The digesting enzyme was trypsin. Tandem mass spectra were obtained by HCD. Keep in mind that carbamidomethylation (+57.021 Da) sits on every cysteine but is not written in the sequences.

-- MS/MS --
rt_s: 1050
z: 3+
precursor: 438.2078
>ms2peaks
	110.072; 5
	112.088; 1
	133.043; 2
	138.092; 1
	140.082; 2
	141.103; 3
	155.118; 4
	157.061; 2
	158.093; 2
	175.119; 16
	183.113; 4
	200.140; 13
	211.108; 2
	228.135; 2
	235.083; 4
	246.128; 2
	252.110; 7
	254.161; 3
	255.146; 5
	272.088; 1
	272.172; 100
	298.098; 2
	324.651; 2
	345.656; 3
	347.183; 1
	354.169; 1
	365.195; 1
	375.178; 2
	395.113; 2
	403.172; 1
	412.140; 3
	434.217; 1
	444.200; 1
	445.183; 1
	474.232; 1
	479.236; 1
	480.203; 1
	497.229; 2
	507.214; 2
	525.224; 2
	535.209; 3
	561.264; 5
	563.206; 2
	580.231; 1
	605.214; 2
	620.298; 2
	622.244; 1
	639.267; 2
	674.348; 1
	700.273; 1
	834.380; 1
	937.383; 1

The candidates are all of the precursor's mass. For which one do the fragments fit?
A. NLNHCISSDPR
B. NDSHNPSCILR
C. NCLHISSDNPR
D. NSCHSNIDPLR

Final answer: A, NLNHCISSDPR. Matched b and y ions stand at 9 for A, 1 for B, 3 for C and 1 for D.

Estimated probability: 98%
Peak identities: 110.07 [immonium H]; 112.09 [immonium R-NH3]; 133.04 [immonium C(cam)]; 158.09 [y1-NH3]; 175.12 [y1]; 200.14 [a2]; 211.11 [b2-NH3]; 228.14 [b2]; 252.11 [int. NH]; 254.16 [y2-H2O]; 255.15 [y2-NH3]; 272.17 [y2]; 298.10 [int. HC]; 365.20 [int. LNH]; 412.14 [int. NHC]; 474.23 [y4]; 479.24 [b4]; 525.22 [int. LNHC]; 561.26 [y5]; 622.24 [b5-NH3]; 639.27 [b5]; 674.35 [y6]; 834.38 [y7]